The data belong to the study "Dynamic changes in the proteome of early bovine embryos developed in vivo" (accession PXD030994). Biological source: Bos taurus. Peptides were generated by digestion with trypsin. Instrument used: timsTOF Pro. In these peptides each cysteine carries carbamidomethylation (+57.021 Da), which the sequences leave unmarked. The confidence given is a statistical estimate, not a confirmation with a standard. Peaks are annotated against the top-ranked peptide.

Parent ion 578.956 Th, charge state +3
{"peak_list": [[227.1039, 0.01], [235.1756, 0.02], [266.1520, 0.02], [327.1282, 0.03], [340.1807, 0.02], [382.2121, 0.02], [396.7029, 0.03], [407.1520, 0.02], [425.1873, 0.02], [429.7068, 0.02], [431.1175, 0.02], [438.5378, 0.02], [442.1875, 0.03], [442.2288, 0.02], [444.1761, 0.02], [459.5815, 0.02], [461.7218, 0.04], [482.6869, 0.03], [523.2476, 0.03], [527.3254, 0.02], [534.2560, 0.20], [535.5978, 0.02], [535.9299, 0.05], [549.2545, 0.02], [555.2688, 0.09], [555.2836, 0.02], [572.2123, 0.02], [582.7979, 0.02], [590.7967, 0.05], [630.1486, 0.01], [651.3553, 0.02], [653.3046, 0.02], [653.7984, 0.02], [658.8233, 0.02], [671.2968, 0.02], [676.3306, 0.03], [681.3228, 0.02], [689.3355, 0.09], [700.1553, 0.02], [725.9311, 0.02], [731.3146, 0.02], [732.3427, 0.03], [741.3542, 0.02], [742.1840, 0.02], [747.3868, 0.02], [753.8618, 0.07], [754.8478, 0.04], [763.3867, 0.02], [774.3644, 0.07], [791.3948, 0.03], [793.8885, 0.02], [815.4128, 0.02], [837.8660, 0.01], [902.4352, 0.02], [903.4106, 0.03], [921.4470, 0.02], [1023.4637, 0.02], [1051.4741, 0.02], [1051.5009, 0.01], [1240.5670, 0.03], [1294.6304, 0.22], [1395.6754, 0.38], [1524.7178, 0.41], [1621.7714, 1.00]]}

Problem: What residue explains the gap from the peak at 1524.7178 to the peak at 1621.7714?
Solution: Observed 97.0536, residue mass 97.0528, matched to proline (P).

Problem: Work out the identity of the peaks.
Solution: 1621.77 (y13) | 1524.72 (y12) | 1395.68 (y11) | 1294.63 (y10) | 534.26 (y8^2) | 555.27 (b5) | 689.34 (y11-18^2) | 753.86 (y12-18^2) | 774.36 (y6-17) | 590.80 (y9^2) | 442.19 (internal PETN) | 791.39 (y6) | 903.41 (y7-17) | 340.18 (b3)

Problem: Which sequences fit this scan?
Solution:
1) LPETNLFETEETRR (99%)

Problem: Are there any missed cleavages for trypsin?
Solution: Yes, 1; the enzyme did not cut after R13.

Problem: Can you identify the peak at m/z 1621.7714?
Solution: The ion at m/z 1621.7714 is y13, corresponding to the last 13 residues (PETNLFETEETRR), charge 1+.

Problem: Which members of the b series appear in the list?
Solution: b3 and b5.